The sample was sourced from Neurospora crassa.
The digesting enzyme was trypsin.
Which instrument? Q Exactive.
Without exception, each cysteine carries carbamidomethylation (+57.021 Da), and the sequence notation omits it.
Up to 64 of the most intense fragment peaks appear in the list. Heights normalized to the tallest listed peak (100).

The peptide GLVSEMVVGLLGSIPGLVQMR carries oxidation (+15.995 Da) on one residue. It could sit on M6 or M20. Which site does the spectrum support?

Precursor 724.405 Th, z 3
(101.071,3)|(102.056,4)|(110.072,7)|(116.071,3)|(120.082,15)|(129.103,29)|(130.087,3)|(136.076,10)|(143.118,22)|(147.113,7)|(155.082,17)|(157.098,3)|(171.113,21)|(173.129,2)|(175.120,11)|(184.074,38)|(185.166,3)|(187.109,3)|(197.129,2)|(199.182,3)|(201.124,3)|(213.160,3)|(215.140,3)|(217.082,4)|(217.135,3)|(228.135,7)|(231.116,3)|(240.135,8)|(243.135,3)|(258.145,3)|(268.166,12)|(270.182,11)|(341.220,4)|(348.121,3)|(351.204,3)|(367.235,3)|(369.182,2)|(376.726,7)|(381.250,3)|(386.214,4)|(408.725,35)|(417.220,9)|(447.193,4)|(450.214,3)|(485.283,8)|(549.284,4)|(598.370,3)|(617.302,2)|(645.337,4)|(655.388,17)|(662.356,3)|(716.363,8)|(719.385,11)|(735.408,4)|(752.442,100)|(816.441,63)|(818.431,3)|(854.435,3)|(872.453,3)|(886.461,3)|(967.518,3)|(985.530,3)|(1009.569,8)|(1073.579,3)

Site: M20. Peptide: GLVSEMVVGLLGSIPGLVQM(ox)R. A modification at M20 accounts for y7^2 at 408.725, y6 at 719.385 and y7 at 816.441, whereas one at M6 does not.

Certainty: 0.99
Annotation:
752.442 y7-CH4SO
816.441 y7
408.725 y7^2
143.118 a2
171.113 b2
655.388 y6-CH4SO
268.166 IPG internal
175.120 y1
270.182 b3
719.385 y6
240.135 LGS-H2O internal
716.363 b7
485.283 y4-CH4SO
376.726 y7-CH4SO^2
447.193 VSEM internal
341.220 LVQ internal
549.284 y4
102.056 imm. E
645.337 y5-NH3
386.214 y3-CH4SO
450.214 y3
381.250 IPGL internal
985.530 b10
872.453 b9
258.145 LGS internal
1073.579 y10
101.071 imm. Q
662.356 y5
854.435 b9-H2O
367.235 PGLV internal
598.370 y5-CH4SO
348.121 SEM internal
967.518 b10-H2O
617.302 b6